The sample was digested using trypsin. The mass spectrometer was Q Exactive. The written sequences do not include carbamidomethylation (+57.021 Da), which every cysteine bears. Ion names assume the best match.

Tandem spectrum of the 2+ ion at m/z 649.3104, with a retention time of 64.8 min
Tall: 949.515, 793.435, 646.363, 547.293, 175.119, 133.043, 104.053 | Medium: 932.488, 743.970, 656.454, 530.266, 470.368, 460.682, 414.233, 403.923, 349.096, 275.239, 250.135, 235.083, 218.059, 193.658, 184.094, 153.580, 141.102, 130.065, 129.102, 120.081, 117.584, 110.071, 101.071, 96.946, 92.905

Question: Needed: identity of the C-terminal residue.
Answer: R, arginine.

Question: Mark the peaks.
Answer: 175.119 y1, 547.293 y4, 646.363 y5, 793.435 y6, 949.515 y8, 349.096 b3, 530.266 y4-17, 932.488 y8-17, 218.059 int GC, 101.071 imm(Q), 104.053 imm(M), 120.081 imm(F), 133.043 imm(C(cam))

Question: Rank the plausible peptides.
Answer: {"MGCGVFVPFQR": "99%"}